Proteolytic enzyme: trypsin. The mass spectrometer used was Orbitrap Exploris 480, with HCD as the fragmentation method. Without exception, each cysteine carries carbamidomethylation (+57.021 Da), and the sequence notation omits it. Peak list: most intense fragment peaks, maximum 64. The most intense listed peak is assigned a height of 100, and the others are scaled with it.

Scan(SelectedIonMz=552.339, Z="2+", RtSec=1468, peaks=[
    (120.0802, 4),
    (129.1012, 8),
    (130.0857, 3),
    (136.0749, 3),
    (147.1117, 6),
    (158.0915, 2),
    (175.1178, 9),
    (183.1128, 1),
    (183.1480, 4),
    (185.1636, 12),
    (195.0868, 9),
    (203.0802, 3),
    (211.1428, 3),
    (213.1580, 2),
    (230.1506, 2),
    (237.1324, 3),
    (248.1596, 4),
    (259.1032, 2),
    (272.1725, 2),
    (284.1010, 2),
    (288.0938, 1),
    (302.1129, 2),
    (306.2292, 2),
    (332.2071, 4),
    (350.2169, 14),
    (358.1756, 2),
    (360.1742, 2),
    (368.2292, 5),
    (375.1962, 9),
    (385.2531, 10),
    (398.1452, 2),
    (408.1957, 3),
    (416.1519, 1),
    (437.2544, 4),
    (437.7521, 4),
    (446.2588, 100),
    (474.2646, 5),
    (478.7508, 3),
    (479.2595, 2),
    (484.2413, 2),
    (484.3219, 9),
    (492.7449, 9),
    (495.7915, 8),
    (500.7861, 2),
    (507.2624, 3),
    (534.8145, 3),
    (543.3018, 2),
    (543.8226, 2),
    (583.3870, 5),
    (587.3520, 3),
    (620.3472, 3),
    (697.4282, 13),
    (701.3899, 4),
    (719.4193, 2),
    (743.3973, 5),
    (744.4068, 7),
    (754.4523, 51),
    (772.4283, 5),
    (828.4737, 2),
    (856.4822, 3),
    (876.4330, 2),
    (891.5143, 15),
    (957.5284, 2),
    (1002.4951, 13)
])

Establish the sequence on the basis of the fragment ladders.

Neutral precursor mass: 1102.663 Da, from m/z 552.339 at charge 2+.

y series, reading in from the C-terminus, initial value water plus a proton (19.018):
y1 175.1178: +156.1000 = R
y3 385.2531: +210.1353 = possibly L/I + P
y4 484.3219: +99.0688 = V
y5 583.3870: +99.0651 = V
y6 697.4282: +114.0412 = N
y7 754.4523: +57.0241 = G
y8 891.5143: +137.0620 = H
The gap from the last y ion to the whole peptide (MH+) is 212.16, which corresponds to possibly L/I + V

In the b series, reading runs from the N-terminus and begins at a proton (1.007):
b2 213.1580: +212.1507 = possibly L/I + V
b3 350.2169: +137.0589 = H
b? 620.3472: +270.1303 = possibly N + R
b? 719.4193: +99.0721 = V
Taking water and the last b ion from MH+ leaves 366.24 = a stretch of undetermined residues

From these steps alone: [gap 212.1507]HGNVV[gap 210.1353]R.

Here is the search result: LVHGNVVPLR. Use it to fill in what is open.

212.1507: LV, 212.152 by calculation
210.1353: PL, 210.137 by calculation
Its calculated mass is 1102.661 Da, and the precursor gives 1102.663.

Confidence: 0.99
Marked peaks:
- 175.1178: y1
- 385.2531: y3
- 484.3219: y4
- 583.3870: y5
- 697.4282: y6
- 754.4523: y7
- 891.5143: y8
- 446.2588: y8++
- 495.7915: y9++
- 213.1580: b2
- 350.2169: b3
- 620.3472: b6
- 719.4193: b7
- 158.0915: y1-NH3
- 368.2292: y3-NH3
- 332.2071: b3-H2O
- 185.1636: a2
- 543.8226: precursor-NH3++
- 183.1480: int. PL-CO
- 195.0868: int. HG
- 211.1428: int. PL
- 237.1324: int. VH
- 408.1957: int. VHGN